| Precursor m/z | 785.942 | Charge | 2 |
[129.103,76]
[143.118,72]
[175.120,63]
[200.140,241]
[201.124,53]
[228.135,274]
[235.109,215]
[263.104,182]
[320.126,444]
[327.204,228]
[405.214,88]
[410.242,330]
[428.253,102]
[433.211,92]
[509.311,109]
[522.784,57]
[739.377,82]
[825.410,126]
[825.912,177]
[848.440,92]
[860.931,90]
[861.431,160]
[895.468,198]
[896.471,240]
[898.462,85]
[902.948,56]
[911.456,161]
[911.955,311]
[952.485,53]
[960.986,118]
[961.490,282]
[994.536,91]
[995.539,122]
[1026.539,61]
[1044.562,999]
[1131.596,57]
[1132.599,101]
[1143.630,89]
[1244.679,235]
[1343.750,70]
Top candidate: NLVTVPVGTTLEEAK
Assignment confidence: fairly high
Elemental formula: C69H119N17O24
Bonds covered: 5 of 14
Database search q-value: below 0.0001
Protein match: Inosine-5'-monophosphate dehydrogenase (guaB, Q72D85)
Species: Nitratidesulfovibrio vulgaris
Measured neutral mass: 1569.869 Da
Residues whose order the peaks leave open: N1-L2, P6-V7, G8-K15
Fragment ions: 1044.562 y10 | 410.242 b4-H2O | 228.135 b2 | 200.140 a2 | 1244.679 y12 | 327.204 b3 | 509.311 b5-H2O | 428.253 b4 | 848.440 y8 | 1143.630 y11 | 129.103 y1-H2O | 1343.750 y13 | 522.784 y10^2 | 201.124 y2-NH3
Looks chimeric with: DFGIVTAGSGNTTHVGVSYNSLR (3+, m/z 784.73): 175.120 y1 | 263.104 b2 | 320.126 b3 | 433.211 b4 | 739.377 y6 | 895.468 y8 | 994.536 y9 | 1131.596 y10

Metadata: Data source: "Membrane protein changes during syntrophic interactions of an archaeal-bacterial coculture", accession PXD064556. Species in the dataset: Nitratidesulfovibrio vulgaris str. Hildenborough and Methanococcus maripaludis S2. Recorded for this sample: material: whole cells; medium: CCMA medium, anaerobic, 37 °C; time: stationary phase. The peptides come from proteins digested with trypsin. The peptide ions were fragmented by HCD; the mass spectrometer was Orbitrap Exploris 480.